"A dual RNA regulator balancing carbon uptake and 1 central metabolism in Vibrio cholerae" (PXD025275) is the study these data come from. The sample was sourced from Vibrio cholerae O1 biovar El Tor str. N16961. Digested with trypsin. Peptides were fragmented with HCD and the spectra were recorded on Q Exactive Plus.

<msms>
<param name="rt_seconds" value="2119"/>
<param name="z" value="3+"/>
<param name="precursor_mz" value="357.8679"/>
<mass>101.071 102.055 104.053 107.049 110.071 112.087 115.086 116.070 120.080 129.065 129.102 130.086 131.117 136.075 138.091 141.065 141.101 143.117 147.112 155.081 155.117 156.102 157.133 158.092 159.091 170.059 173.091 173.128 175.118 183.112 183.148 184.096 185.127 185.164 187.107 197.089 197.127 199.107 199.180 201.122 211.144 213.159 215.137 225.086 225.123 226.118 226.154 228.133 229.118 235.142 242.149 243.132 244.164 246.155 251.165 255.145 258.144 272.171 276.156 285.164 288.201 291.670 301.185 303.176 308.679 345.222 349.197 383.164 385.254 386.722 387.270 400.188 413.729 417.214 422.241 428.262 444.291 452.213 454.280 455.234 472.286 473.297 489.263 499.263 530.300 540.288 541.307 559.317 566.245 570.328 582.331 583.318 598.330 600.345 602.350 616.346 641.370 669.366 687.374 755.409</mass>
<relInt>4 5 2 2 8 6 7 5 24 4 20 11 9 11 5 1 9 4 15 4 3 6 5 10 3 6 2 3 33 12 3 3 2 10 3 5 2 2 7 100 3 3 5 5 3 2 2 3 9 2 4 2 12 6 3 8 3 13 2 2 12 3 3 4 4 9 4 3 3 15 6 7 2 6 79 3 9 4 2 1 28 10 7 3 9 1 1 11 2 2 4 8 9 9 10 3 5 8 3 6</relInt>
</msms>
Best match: DLAGRDVVAR (very strong)
PTMs: none
Calculated monoisotopic mass: 1070.5833 Da
Mass error: -1.3 ppm
Matched intensity: 38%
Order taken from the database: D1-L2, G4-R5
Marked peaks: y1 (175.118); y2 (246.155); y3 (345.222); y4 (444.291); y5 (559.317); y7²⁺ (386.722); y8²⁺ (422.241); b2 (229.118); y1-NH3 (158.092); y5-H2O (541.307); y7-NH3 (755.409); a2 (201.122); internal LAG (242.149); internal AGR (285.164); imm. R-NH3 (112.087)